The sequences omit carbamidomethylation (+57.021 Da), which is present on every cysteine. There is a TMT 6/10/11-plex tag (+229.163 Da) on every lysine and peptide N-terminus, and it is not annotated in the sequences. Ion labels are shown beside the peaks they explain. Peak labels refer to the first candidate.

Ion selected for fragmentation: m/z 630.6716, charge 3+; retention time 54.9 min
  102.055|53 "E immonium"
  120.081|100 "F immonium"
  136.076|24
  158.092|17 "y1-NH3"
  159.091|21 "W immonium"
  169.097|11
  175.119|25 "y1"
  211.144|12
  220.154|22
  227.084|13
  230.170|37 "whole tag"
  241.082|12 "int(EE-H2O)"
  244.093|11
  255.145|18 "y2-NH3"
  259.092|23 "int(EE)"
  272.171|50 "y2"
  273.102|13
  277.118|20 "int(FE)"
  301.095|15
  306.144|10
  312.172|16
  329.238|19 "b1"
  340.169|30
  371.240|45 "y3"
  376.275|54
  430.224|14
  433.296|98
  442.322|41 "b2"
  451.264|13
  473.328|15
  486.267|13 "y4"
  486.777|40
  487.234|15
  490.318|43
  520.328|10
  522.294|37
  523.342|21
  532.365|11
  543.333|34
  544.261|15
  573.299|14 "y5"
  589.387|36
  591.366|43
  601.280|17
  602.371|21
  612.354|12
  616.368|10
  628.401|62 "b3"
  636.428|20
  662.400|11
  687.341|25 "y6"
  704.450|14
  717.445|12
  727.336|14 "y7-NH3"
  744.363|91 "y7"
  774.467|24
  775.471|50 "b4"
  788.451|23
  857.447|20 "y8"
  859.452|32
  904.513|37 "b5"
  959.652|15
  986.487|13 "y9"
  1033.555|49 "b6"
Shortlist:
1. VLWFEELGNSDVPR: secure, 99%
Mods: only the fixed ones
Backbone bonds with an ion: 13 of 13
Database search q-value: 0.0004
Stretches of unproven order: none

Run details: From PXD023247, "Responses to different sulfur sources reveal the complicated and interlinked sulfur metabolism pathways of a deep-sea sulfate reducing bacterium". Sample source (organism): Oceanidesulfovibrio marinus. The sample: run type: fraction series; strain: CS1; material: cells. Proteolysis was carried out with trypsin. Peptides were fragmented with HCD and the spectra were recorded on Q Exactive Plus.